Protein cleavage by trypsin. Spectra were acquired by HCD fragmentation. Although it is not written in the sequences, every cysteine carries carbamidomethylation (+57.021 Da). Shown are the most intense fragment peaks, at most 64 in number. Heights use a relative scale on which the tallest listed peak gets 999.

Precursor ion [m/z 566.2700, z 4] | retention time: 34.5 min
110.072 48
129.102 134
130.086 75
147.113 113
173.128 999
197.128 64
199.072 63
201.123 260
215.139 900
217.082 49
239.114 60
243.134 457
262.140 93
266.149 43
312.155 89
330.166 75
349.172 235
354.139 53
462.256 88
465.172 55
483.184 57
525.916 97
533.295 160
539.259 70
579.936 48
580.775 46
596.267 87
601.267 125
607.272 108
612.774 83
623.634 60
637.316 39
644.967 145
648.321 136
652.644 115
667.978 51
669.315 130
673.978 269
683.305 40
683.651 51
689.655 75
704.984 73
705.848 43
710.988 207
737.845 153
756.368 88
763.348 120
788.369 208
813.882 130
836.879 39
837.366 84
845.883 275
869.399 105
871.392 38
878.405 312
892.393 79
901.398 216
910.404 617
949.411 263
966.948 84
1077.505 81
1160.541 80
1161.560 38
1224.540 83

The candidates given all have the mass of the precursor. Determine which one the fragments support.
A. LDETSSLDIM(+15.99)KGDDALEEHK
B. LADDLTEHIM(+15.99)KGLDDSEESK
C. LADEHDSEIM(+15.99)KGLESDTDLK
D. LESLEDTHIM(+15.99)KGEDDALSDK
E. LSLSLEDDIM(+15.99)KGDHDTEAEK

Answer: D, LESLEDTHIM(+15.99)KGEDDALSDK.

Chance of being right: 0.90
Annotation:
147.113,y1
262.140,y2
349.172,y3
462.256,y4
533.295,y5
648.321,y6
763.348,y7
892.393,y8
949.411,y9
1077.505,y10
539.259,y10++
1224.540,y11
612.774,y11++
669.315,y12++
737.845,y13++
525.916,y14+++
845.883,y15++
910.404,y16++
607.272,y16+++
966.948,y17++
644.967,y17+++
673.978,y18+++
243.134,b2
330.166,b3
788.369,b7
129.102,y1-H2O
130.086,y1-NH3
1160.541,y11-CH4SO
580.775,y11-CH4SO++
637.316,y12-CH4SO++
705.848,y13-CH4SO++
813.882,y15-CH4SO++
836.879,y15-H2O++
837.366,y15-NH3++
878.405,y16-CH4SO++
901.398,y16-H2O++
312.155,b3-H2O
215.139,a2
173.128,int. SL-CO
199.072,int. ES-H2O
201.123,int. SL
217.082,int. ES
239.114,int. TH
354.139,int. DTH
483.184,int. EDTH
110.072,H immonium